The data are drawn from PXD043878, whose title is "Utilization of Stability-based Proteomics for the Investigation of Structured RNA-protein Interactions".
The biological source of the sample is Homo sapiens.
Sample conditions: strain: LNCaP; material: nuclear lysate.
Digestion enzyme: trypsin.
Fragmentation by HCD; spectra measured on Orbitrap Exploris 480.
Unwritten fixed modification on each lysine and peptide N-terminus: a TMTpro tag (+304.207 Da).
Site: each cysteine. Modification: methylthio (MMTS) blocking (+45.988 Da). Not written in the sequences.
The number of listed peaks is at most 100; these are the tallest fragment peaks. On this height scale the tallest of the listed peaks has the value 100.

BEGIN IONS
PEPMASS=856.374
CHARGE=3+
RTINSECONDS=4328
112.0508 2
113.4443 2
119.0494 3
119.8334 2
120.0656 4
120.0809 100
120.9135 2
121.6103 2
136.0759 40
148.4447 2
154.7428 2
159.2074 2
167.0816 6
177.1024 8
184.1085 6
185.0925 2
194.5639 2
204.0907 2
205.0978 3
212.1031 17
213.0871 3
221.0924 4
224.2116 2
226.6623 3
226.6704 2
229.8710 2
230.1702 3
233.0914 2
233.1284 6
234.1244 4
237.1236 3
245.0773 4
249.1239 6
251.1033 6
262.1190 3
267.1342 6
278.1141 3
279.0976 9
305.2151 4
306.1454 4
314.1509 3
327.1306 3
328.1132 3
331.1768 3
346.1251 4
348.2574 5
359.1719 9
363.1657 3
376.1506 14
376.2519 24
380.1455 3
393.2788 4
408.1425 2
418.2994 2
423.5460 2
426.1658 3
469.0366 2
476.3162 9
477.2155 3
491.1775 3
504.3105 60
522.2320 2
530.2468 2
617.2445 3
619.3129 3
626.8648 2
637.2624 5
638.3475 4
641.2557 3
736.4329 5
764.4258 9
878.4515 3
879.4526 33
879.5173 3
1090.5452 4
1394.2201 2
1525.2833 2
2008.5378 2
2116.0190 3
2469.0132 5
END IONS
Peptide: AQPYDPNFYDETYDYGGFT [probable, 90%]
Chemical formula: C113[13C]7H156N22[15N]2O39; Intensity explained: 81%; Backbone bonds with an ion: 7 of 18; Neutral mass: 2566.100 Da; Peptide ends: one end was not made by the enzyme
Peak annotations: 120.0656 -> y1; 120.0809 -> immonium F; 136.0759 -> immonium Y; 177.1024 -> internal-GF-CO; 184.1085 -> internal-PN-CO; 185.0925 -> internal-DP-CO; 205.0978 -> internal-GF; 212.1031 -> internal-PN; 213.0871 -> internal-DP; 221.0924 -> internal-YG; 234.1244 -> internal-NF-CO; 245.0773 -> internal-DE; 249.1239 -> y2-H2O; 251.1033 -> internal-YD-CO; 262.1190 -> internal-NF; 267.1342 -> y2; 278.1141 -> internal-YGG; 279.0976 -> internal-YD; 305.2151 -> whole tag; 306.1454 -> y3-H2O; 327.1306 -> internal-DPN; 328.1132 -> internal-DET-H2O; 346.1251 -> internal-DET; 348.2574 -> a1; 359.1719 -> internal-PNF; 363.1657 -> y4-H2O; 376.1506 -> internal-PYD; 376.2519 -> b1; 380.1455 -> internal-TYD; 408.1425 -> internal-YDE; 426.1658 -> internal-FYD; 476.3162 -> a2; 504.3105 -> b2; 522.2320 -> internal-PNFY; 637.2624 -> internal-PNFYD; 641.2557 -> y6-H2O; 736.4329 -> a4; 764.4258 -> b4; 879.4526 -> b5; 1090.5452 -> b7